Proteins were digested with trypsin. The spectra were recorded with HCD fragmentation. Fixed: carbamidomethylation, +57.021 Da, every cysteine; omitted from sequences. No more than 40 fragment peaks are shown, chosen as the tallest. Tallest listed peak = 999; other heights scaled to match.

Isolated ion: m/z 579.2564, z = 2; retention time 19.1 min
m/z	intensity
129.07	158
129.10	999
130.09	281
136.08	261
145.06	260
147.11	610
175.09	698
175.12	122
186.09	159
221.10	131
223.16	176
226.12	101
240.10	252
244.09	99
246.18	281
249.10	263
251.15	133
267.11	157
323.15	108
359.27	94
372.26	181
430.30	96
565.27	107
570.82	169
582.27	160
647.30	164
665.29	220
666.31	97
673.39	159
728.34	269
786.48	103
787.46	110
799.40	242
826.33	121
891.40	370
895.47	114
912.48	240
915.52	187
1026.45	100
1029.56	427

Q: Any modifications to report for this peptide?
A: No modification to report.

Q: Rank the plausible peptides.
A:
#1 EHYYNFER, 0.98

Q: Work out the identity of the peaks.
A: 175.12 is y1 | 728.34 is y5 | 891.40 is y6 | 267.11 is b2 | 249.10 is b2-H2O | 136.08 is imm. Y
Likely also present: KNEINEAIVK/2 at m/z 579.33, with 147.11 is y1 | 246.18 is y2 | 359.27 is y3 | 430.30 is y4 | 673.39 is y6 | 786.48 is y7 | 912.48 is b8 | 915.52 is y8 | 1029.56 is y9